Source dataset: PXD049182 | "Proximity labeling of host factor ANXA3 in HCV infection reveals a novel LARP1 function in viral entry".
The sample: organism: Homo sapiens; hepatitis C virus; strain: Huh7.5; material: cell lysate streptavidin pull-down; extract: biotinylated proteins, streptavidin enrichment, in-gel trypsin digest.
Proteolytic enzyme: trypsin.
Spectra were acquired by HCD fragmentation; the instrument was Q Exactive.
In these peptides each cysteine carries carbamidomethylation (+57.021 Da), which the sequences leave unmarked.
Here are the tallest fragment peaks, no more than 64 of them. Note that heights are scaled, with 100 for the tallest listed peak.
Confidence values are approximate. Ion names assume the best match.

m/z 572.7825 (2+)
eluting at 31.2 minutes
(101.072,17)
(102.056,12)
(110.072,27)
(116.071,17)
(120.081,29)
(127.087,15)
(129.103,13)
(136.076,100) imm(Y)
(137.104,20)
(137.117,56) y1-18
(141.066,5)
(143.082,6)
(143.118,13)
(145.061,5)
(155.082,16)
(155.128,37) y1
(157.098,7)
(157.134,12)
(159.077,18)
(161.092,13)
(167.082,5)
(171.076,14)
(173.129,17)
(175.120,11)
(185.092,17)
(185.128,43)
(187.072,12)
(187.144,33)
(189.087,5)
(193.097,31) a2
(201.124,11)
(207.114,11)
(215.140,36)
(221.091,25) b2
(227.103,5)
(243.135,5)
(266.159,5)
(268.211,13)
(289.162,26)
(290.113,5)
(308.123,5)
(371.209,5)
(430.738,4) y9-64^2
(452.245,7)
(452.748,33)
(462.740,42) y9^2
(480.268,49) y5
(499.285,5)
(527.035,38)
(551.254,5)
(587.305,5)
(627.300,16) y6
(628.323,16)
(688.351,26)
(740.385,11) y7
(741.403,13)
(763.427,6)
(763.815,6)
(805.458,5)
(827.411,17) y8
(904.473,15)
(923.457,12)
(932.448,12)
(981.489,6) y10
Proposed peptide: YGPSLM(+15.99)PGGNK(+8.01) - 99%
Modifications: oxidation on M6 and a heavy SILAC label on K11
Chemical formula: C43[13C]6H77N11[15N]2O16S
Theoretical neutral mass: 1143.5474 Da
Matched intensity: 35%
Bond coverage: 7 of 10
Protein match: 6-phosphogluconate dehydrogenase, decarboxylating (PGD, P52209)
Residues: 137-147
Observed mass: 1143.550 Da
Residues whose order the peaks leave open: P7-N10